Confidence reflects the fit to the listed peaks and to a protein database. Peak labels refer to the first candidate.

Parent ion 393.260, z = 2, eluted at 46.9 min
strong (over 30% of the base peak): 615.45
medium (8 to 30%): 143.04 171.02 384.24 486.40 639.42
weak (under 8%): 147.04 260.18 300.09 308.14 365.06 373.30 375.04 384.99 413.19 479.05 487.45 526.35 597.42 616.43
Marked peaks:
147.04: y(1) +K
260.18: y(2) +I
373.30: y(3) +L
486.40: y(4) +L
615.45: y(5) +E
171.02: b(2) +LG
300.09: b(3) +E
413.19: b(4) +L
526.35: b(5) +L
639.42: b(6) +I
597.42: y(5)-H2O
143.04: a(2)
384.24: precursor-H2O++
487.45: y(4) 13C
616.43: y(5) 13C
Plausible peptides:
  LGELLIK (confidence 55%)
  GLELILK (confidence 10%)
  GLELLIK (confidence 10%)

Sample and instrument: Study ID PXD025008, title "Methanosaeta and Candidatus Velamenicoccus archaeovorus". Sample details: run type: fraction series; organism: Methanosaeta and Candidatus Velamenicoccus archaeovorus (enrichment culture); material: cells; medium: methanogenic medium with limonene as carbon source; extract: 10 000 S pellet (10kS cells); fraction: gel slice 04. Digestion: trypsin. Fragmentation was carried out by CID, with LTQ Orbitrap Velos as the instrument. MS2 resolution: low (0.5 m/z tolerance).